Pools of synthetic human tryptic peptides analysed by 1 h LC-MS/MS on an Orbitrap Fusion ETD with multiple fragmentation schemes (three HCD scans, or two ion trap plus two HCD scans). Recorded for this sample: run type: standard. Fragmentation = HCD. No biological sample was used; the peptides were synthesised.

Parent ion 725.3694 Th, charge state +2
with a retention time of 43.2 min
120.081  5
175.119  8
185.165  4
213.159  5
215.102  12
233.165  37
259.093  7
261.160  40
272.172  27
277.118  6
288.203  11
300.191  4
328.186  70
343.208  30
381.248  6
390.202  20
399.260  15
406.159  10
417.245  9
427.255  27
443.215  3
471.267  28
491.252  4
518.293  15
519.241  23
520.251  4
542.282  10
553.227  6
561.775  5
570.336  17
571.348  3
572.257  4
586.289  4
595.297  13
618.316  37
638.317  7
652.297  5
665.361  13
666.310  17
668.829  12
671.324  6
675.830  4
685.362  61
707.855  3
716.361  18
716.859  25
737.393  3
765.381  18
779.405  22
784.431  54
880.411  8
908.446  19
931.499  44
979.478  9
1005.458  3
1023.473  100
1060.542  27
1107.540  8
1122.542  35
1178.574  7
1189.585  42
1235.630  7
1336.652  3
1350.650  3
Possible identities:
#1 IFEEFVDVQAPR [very strong, 99%]
Modified residues: none | Elemental formula: C67H100N16O20 | Neutral mass: 1448.724 Da
What each peak is:
ion	m/z
y6	685.362
y7	784.431
y8	931.499
y10	1189.585
b2	261.160
a2	233.165
y3	343.208
y4	471.267
y2	272.172
y9	1060.542
p-NH3^2	716.859
b4	519.241
b3	390.202
b6	765.381
p-H2O^2	716.361
b5	666.310
y5	570.336
y10^2	595.297
internal VD	215.102
y11^2	668.829
internal FEE	406.159
b8	979.478
b7	880.411
y1	175.119
b9	1107.540
internal EE	259.093
a5	638.317
b10	1178.574
internal FEEF	553.227
internal FE	277.118
immonium F	120.081
a4	491.252
y10-H2O^2	586.289
y11	1336.652